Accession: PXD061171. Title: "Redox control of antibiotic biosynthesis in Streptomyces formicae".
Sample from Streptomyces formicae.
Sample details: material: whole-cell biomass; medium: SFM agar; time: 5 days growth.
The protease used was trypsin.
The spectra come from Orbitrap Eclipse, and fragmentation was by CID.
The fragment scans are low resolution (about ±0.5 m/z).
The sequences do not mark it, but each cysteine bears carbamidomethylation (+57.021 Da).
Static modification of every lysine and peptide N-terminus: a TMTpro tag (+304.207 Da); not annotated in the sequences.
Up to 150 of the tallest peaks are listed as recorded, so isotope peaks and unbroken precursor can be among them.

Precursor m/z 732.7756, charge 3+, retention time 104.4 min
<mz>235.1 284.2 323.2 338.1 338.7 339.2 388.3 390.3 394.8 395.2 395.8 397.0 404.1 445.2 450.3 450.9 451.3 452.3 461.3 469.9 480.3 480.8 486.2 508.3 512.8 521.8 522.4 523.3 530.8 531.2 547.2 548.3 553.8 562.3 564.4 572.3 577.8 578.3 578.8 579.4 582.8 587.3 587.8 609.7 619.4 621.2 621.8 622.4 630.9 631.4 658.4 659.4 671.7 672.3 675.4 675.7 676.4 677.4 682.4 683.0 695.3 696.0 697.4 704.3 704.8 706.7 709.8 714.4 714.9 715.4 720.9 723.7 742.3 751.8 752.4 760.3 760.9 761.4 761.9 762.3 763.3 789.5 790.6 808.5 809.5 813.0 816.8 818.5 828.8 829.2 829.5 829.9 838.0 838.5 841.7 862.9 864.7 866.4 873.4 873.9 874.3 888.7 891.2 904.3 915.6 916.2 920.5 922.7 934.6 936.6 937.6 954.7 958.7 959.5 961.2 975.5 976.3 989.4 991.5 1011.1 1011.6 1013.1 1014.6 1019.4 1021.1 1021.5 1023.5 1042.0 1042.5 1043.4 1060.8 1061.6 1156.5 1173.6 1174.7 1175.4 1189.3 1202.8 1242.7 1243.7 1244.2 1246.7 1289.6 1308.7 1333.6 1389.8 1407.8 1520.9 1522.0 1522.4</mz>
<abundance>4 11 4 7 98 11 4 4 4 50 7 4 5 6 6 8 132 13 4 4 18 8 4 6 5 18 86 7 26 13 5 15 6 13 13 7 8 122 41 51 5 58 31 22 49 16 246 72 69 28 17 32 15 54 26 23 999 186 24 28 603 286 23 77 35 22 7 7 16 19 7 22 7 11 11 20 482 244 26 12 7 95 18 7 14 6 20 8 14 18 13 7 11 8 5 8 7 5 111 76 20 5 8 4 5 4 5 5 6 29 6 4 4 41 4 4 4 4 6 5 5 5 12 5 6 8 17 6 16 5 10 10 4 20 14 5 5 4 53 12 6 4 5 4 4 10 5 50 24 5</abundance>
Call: VILDDVTLSFLPGAK - 0.99
Modified residues: only the fixed ones; Chemical formula: C90[13C]14H172N18[15N]4O28; Calculated mass: 2195.3063 Da; Precursor error: -0.6 ppm; Share of listed intensity explained: 65%; Backbone bonds with an ion: 8 of 14; Protein match: Energy-dependent translational throttle protein EttA (ettA, A0A291Q8M3); Position in protein: 19-33; Protein's organism: Streptomyces formicae
Labelled peaks: 338.7 -> y4++, 395.2 -> y5++, 451.3 -> y1+, 452.3 -> y1+ iso1, 522.4 -> y2+, 523.3 -> y2+ iso1, 530.8 -> b7++, 578.3 -> b8-H2O++, 587.3 -> b8++, 619.4 -> y9++, 621.8 -> b9-H2O++, 630.9 -> b9++, 659.4 -> y4-NH3+, 676.4 -> y4+, 677.4 -> y4+ iso1, 695.3 -> b10-H2O++, 704.3 -> b10++, 760.9 -> b11++, 789.5 -> y5+, 790.6 -> y5+ iso1, 873.4 -> b14++, 936.6 -> y6+, 937.6 -> y6+ iso1, 959.5 -> b6+, 1242.7 -> b9-H2O+, 1243.7 -> b9-H2O+ iso1, 1520.9 -> b11+, 1522.0 -> b11+ iso1